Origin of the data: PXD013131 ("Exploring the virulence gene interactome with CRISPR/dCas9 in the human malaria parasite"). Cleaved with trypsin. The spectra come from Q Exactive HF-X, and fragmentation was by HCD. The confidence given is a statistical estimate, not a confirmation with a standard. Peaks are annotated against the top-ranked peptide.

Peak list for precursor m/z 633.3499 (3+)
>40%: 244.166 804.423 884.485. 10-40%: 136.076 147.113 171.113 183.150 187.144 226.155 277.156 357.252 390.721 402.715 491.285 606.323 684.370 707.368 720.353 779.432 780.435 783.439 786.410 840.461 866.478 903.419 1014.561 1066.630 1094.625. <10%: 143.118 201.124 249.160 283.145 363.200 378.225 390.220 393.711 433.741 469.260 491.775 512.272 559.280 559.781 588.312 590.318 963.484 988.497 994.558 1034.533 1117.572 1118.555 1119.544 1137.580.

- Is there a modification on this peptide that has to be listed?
  Modifications to report: none.

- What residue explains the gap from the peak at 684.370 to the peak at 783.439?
  Observed difference: 99.069. Matching residue: valine (V). Residue mass: 99.068.

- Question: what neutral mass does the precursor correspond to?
  1897.028 Da = 3 × (m/z − 1.00728).

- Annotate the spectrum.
  143.118: a2; 147.113: y1; 171.113: b2; 201.124: int(VT); 393.711: y7-18^2; 402.715: y7^2; 433.741: b8-18^2; 588.312: y5-18; 606.323: y5; 684.370: b6; 707.368: y6; 783.439: b7; 804.423: y7; 866.478: b8-18; 884.485: b8; 1014.561: y9; 1066.630: a10; 1094.625: b10

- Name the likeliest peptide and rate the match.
  IGRIEDVTPIPTDSTRK
P(correct): 99%

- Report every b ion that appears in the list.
  b2, b6, b7, b8 and b10.